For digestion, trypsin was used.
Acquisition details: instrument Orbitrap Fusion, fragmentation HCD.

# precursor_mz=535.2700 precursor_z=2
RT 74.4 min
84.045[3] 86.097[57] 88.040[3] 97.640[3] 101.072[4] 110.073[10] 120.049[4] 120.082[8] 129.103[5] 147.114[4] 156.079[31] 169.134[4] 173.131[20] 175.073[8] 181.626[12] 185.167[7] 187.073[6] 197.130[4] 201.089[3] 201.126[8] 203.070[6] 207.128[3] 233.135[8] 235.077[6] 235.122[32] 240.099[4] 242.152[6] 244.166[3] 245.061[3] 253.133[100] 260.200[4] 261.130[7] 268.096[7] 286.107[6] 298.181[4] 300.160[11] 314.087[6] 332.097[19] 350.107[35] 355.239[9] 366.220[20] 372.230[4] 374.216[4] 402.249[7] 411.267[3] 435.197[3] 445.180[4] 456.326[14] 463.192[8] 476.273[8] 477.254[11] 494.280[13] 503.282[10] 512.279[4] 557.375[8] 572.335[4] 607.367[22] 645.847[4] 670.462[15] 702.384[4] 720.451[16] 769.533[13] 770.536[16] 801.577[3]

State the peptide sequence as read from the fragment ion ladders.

The precursor at m/z 535.2700, charge 2+, has a neutral mass of 1068.525 Da.

Reading from the C-terminal end, the y series starts at water plus a proton (19.018):
y1 156.079: +137.061 = H
y2 253.133: +97.054 = P
y3 366.220: +113.087 = L/I
y4 494.280: +128.060 = Q
y5 607.367: +113.087 = L/I
y6 720.451: +113.084 = L/I
Final y -> MH+: 349.08 = a gap, left open

b series, read from the N-terminus, starting from a proton (1.007):
b2 203.070: +202.063 = maybe A + M, or C + V, or D + S; order not shown
b3 350.107: +147.037 = M(+15.99)
b4 463.192: +113.085 = L/I

Partial sequence: <gap 202.063>M(ox)LLQLPH. L is written for L/I.

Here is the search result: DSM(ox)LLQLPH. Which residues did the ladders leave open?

- DS: calculated 202.059, observed 202.063
Total: 1068.527 Da calculated, 1068.525 Da from the precursor.

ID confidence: high
Peak identities:
84.05 Imm-Q-NH3
86.10 Imm-L/I
88.04 a1
101.07 Imm-Q
110.07 Imm-H
156.08 y1
175.07 a2
203.07 b2
233.14 int M(ox)L-CO
235.08 int SM(ox)
235.12 y2-H2O
242.15 int LQ
253.13 y2
261.13 int M(ox)L
286.11 b3-CH4SO
332.10 b3-H2O
350.11 b3
355.24 int LLQ
366.22 y3
374.22 int M(ox)LL
435.20 a4
445.18 b4-H2O
463.19 b4
476.27 y4-H2O
477.25 y4-NH3
494.28 y4
503.28 precursor-CH4SO^2+
512.28 b5-CH4SO
607.37 y5
720.45 y6